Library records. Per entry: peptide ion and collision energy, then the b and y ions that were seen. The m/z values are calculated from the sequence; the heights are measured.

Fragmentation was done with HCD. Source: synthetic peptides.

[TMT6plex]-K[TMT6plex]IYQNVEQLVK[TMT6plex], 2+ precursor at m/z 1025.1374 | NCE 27
376.276 [999] y1
475.344 [370] y2
587.428 [390] b1
588.428 [210] y3
700.512 [320] b2
716.487 [300] y4
731.427 [220] b8²⁺
731.927 [80] y10²⁺
787.969 [400] b9²⁺
837.503 [529] b10²⁺
845.529 [120] y5
863.576 [110] b3
944.598 [70] y6
991.634 [130] b4
1058.641 [110] y7
1105.677 [90] b5
1186.699 [110] y8
1204.745 [130] b6
1333.788 [220] b7
1349.763 [170] y9
1461.847 [100] b8
1462.847 [250] y10
1673.999 [190] b10

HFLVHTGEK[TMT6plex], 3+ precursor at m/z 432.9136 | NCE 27
285.135 [420] b2
317.677 [619] b5²⁺
332.197 [120] y4²⁺
368.200 [380] b6²⁺
376.276 [390] y1
396.711 [50] b7²⁺
398.219 [180] b3
400.727 [440] y5²⁺
450.261 [130] y6²⁺
461.233 [110] b8²⁺
497.287 [659] b4
505.318 [300] y2
506.803 [250] y7²⁺
562.340 [999] y3
580.337 [539] y8²⁺
634.346 [120] b5
663.387 [679] y4
800.446 [70] y5
899.515 [20] y6

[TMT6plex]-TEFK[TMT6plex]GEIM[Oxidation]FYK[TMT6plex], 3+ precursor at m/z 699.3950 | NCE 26
331.218 [150] b1
376.276 [280] y1
417.225 [40] y4²⁺
460.260 [290] b2
482.797 [210] b4²⁺
511.308 [80] b5²⁺
539.339 [320] y2
575.829 [999] b6²⁺
607.329 [50] b3
632.371 [919] b7²⁺
686.407 [390] y3
705.889 [539] b8²⁺
745.428 [90] y8²⁺
779.423 [370] b9²⁺
818.962 [380] y9²⁺
833.443 [290] y4
860.955 [230] b10²⁺
883.484 [250] y10²⁺
946.527 [330] y5
1263.735 [60] b7

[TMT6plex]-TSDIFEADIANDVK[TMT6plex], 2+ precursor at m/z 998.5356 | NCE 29
331.218 [140] b1
376.276 [470] y1
418.250 [60] b2
475.344 [999] y2
533.277 [869] b3
590.371 [60] y3
646.361 [330] b4
704.414 [160] y4
775.451 [320] y5
793.429 [220] b5
888.535 [569] y6
922.472 [340] b6
993.509 [230] b7
1003.562 [220] y7
1074.599 [300] y8
1108.536 [699] b8
1203.642 [200] y9
1221.620 [230] b9
1292.657 [180] b10
1350.710 [290] y10
1406.700 [50] b11
1463.794 [529] y11
1521.727 [659] b12
1620.795 [180] b13
1665.853 [150] y13

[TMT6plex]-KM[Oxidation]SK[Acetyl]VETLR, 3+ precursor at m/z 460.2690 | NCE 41
175.119 [799] y1
288.203 [170] y2
389.251 [420] y3
437.753 [200] y7²⁺
505.301 [230] b2
518.293 [819] y4
617.362 [999] y5
787.467 [120] y6
874.499 [290] y7

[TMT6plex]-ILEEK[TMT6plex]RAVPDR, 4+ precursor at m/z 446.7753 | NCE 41
175.119 [999] y1
194.103 [30] y3²⁺
290.146 [20] y2
343.254 [280] b1
357.559 [200] y7³⁺
387.199 [300] y3
400.573 [60] y8³⁺
409.932 [80] b6³⁺
433.611 [40] b7³⁺
456.338 [190] b2
466.634 [50] b8³⁺
481.282 [80] y10³⁺
486.267 [80] y4
535.835 [30] y7²⁺
536.344 [80] b5²⁺
537.327 [230] b10³⁺
557.304 [130] y5
585.381 [150] b3
649.913 [20] b7²⁺
713.405 [50] y6
714.424 [80] b4
721.420 [20] y10²⁺